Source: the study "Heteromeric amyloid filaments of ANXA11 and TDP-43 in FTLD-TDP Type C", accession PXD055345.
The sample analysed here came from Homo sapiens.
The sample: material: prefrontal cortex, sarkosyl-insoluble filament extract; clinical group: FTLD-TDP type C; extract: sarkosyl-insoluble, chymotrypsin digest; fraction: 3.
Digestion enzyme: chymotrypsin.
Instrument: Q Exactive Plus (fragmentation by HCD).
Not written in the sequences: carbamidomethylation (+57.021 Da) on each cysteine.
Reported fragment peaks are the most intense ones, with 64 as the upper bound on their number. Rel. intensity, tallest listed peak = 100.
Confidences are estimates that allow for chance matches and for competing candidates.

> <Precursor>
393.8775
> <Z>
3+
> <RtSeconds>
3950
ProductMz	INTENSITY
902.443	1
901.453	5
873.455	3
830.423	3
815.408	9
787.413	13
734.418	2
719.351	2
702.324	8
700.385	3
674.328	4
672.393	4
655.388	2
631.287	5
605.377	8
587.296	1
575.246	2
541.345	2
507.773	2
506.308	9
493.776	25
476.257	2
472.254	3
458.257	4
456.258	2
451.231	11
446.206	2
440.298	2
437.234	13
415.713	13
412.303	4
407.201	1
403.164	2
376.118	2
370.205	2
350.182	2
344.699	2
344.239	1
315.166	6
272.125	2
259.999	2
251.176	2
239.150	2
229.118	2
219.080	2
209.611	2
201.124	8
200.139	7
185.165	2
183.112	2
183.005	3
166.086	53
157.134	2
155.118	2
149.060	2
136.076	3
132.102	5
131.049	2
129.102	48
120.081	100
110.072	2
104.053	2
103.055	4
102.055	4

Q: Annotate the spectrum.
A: y1 +F at 166.09; y4 +RAI at 506.31; y5 +V at 605.38; b6 at 575.25; b8 +VR at 830.42; b8^2+ at 415.71; b9 +A at 901.45; b9^2+ at 451.23; b10^2+ +I at 507.77; b8-17^2+ at 407.20; a9 at 873.46; int AGSV at 315.17; int VRAI at 440.30; imm E at 102.06; imm M at 104.05; imm F at 120.08

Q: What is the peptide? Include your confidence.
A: MEAGSVVRAIF, probability 99%

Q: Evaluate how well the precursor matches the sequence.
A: We calculate m/z 393.8779, so the error is -0.9 ppm.

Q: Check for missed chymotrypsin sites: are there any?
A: No.